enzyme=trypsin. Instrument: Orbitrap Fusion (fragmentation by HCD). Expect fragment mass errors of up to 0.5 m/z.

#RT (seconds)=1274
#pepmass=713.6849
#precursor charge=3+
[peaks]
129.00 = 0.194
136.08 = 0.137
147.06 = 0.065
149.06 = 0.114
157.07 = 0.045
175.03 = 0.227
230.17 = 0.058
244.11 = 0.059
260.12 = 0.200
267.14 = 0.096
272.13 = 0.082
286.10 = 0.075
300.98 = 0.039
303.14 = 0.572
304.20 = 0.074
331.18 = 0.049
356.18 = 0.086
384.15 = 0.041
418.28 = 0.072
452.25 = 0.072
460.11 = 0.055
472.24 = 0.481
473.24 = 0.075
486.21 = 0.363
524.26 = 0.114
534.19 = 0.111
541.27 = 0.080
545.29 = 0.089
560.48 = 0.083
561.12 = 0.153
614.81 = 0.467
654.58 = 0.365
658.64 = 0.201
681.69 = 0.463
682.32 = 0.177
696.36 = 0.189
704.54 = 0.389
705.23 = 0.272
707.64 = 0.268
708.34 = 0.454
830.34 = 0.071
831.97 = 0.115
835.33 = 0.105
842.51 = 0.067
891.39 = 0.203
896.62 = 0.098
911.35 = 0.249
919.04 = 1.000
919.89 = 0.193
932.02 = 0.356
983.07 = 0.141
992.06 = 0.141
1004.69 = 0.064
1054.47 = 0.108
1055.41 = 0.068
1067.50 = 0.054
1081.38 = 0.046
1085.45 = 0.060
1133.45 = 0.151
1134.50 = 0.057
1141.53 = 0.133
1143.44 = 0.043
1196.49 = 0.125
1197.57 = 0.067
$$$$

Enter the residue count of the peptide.
The peptide has 17 residues.

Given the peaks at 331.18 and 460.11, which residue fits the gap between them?
The observed gap, 128.93, agrees with the residue mass of glutamate (E), 129.04.

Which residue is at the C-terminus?
Arginine, R.

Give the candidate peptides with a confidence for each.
{"MQAEAQHDRELRELEQR": "99%"}

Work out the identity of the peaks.
175.03	y1
303.14	y2
545.29	y4
830.34	y6
472.24	y7²⁺
614.81	y9²⁺
1004.69	y16²⁺
260.12	b2
331.18	b3
460.11	b4
911.35	b8
1067.50	b9
534.19	b9²⁺
1196.49	b10
919.04	b15²⁺
983.07	b16²⁺
157.07	y1-H2O
286.10	y2-NH3
707.64	precursor-H2O³⁺
1197.57	b10 isotope

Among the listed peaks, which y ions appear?
y1, y2, y4, y6, y7, y9 and y16.

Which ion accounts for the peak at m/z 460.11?
The peak at m/z 460.11 belongs to b4, i.e. the first 4 residues (MQAE), charge 1+.

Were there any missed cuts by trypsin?
Uncut after R9 and R12; total 2.

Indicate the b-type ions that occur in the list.
b2, b3, b4, b8, b9, b10, b15 and b16.